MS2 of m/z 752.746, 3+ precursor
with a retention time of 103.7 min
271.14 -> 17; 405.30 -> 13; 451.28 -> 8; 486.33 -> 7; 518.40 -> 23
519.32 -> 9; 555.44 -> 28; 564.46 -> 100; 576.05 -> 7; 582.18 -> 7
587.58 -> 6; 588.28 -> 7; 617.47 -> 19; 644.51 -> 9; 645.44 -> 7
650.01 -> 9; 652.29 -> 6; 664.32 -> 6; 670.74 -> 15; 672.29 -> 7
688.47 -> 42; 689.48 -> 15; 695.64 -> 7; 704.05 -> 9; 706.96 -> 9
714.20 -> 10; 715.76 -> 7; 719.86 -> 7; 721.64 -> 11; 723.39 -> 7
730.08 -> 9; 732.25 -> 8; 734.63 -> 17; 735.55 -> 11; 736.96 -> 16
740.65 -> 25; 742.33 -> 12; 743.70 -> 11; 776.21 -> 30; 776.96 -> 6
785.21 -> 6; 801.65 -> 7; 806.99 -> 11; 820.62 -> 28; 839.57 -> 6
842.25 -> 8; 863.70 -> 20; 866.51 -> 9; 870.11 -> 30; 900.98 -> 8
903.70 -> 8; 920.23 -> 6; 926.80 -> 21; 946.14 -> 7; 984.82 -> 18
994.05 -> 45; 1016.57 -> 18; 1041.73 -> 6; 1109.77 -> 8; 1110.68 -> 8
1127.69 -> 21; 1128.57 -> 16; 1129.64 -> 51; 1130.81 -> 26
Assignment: NGVFLIDADALPQTIAVIETR (0.99)
Molecular formula: C101H166N26O32
Calculated mass: 2255.2161 Da
Bond coverage: 13 of 20
Source protein: Glycine dehydrogenase (decarboxylating) (gcvP, A0A5P2B388)
Location: 172-192
Protein's organism: Streptomyces venezuelae
Observed mass: 2255.216 Da
Stretches of unproven order: N1-V3, D7-A8, D9-A10, P12-T14, E19-T20
Fragment assignments:
271.14 -> 17 [b3]; 405.30 -> 13 [y3]; 451.28 -> 8 [n/a]; 486.33 -> 7 [n/a]; 518.40 -> 23 [y4]
519.32 -> 9 [y4 isotope]; 555.44 -> 28 [y10-H2O++]; 564.46 -> 100 [y10++]; 576.05 -> 7 [n/a]; 582.18 -> 7 [n/a]
587.58 -> 6 [n/a]; 588.28 -> 7 [n/a]; 617.47 -> 19 [y5]; 644.51 -> 9 [b6]; 645.44 -> 7 [n/a]
650.01 -> 9 [n/a]; 652.29 -> 6 [n/a]; 664.32 -> 6 [n/a]; 670.74 -> 15 [n/a]; 672.29 -> 7 [n/a]
688.47 -> 42 [y6]; 689.48 -> 15 [y6 isotope]; 695.64 -> 7 [n/a]; 704.05 -> 9 [n/a]; 706.96 -> 9 [n/a]
714.20 -> 10 [y13++]; 715.76 -> 7 [n/a]; 719.86 -> 7 [n/a]; 721.64 -> 11 [n/a]; 723.39 -> 7 [n/a]
730.08 -> 9 [n/a]; 732.25 -> 8 [n/a]; 734.63 -> 17 [n/a]; 735.55 -> 11 [n/a]; 736.96 -> 16 [n/a]
740.65 -> 25 [y14-H2O++]; 742.33 -> 12 [n/a]; 743.70 -> 11 [n/a]; 776.21 -> 30 [b15-H2O++]; 776.96 -> 6 [n/a]
785.21 -> 6 [b15++]; 801.65 -> 7 [y7]; 806.99 -> 11 [y15++]; 820.62 -> 28 [b16++]; 839.57 -> 6 [n/a]
842.25 -> 8 [n/a]; 863.70 -> 20 [y16++]; 866.51 -> 9 [n/a]; 870.11 -> 30 [b17++]; 900.98 -> 8 [n/a]
903.70 -> 8 [n/a]; 920.23 -> 6 [y17++]; 926.80 -> 21 [b18++]; 946.14 -> 7 [n/a]; 984.82 -> 18 [y18-H2O++]
994.05 -> 45 [n/a]; 1016.57 -> 18 [b10]; 1041.73 -> 6 [b20++]; 1109.77 -> 8 [y10-H2O]; 1110.68 -> 8 [y10-NH3]
1127.69 -> 21 [y10]; 1128.57 -> 16 [y10 isotope]; 1129.64 -> 51 [b11]; 1130.81 -> 26 [b11 isotope]

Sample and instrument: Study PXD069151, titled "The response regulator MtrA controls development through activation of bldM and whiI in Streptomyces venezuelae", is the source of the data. The sample comes from Streptomyces venezuelae. The sample: strain: NRRL B-65442; material: mycelium from agar colonies; time: 5 days; mixed channels: wild type and mtrA deletion, each on MYM agar and R2YE agar; genome: NZ_CP018074.1. For digestion, trypsin was used. Fragmentation by CID; spectra measured on Orbitrap Eclipse. MS2 resolution: low (0.5 m/z tolerance).